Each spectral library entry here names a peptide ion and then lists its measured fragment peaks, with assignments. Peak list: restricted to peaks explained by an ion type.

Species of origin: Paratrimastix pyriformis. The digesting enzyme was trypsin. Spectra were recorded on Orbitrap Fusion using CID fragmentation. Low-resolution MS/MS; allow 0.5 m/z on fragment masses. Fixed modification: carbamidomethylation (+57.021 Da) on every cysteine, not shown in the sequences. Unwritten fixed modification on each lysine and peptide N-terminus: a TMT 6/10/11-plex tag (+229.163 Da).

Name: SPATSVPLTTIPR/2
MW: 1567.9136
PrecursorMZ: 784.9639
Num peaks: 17
272.27 5 y2
289.28 10 a1
317.19 30 b1
586.39 7 b4
655.33 10 b5-H2O
673.29 9 b5
754.25 18 b6-H2O
772.37 35 b6
773.42 8 b6 13C
775.96 53 precursor-H2O++
797.51 40 y7
896.64 6 y8
982.53 5 b8
983.68 16 y9
1084.65 8 y10
1253.03 100 y12
1297.92 7 b11
How sure: confident, 99%

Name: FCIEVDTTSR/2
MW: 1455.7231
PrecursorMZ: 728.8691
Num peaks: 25
345.29 5 y3-H2O
349.33 4 a1
377.33 8 b1
446.24 5 y4-H2O
464.25 79 y4
465.13 5 y4 13C
509.29 3 a2
537.28 10 b2
579.24 3 y5
622.29 3 a3
650.31 10 b3
678.33 17 y6
719.94 35 precursor-H2O++
751.44 3 a4
779.41 30 b4
807.39 8 y7
878.44 12 b5
920.49 8 y8
993.59 100 b6
1080.60 16 y9
1081.73 2 y9 13C
1094.65 6 b7
1177.65 3 b8-H2O
1195.71 3 b8
1264.71 3 b9-H2O
How sure: confident, 99%

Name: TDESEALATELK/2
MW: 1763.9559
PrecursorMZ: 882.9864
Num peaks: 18
376.36 31 y1
446.23 31 b2
489.29 18 y2
575.36 23 b3
719.49 22 y4
720.46 12 y4 13C
790.40 27 y5
791.39 74 b5
792.32 15 b5 13C
874.44 100 precursor-H2O++
903.57 12 y6
975.52 45 b7
976.43 30 b7 13C
1046.49 20 b8
1276.76 20 b10
1277.78 11 b10 13C
1319.84 17 y10
1389.77 10 b11
How sure: confident, 99%

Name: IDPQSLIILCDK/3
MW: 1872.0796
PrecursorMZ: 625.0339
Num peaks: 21
326.28 2 y3++
376.42 15 y1
382.74 7 y4++
433.37 9 b6-H2O++
439.33 7 y5++
442.27 11 b6++
491.30 26 y2
492.35 1 y2 13C
498.80 47 b7++
555.39 100 b3 or b8++
611.97 89 b9++
633.29 3 y3-H2O
651.31 66 y3
691.84 10 b10++
764.42 20 y4
765.53 2 y4 13C
877.63 12 y5
883.54 7 b6
996.54 8 b7
997.47 3 b7 13C
1109.78 6 b8
How sure: confident, 99%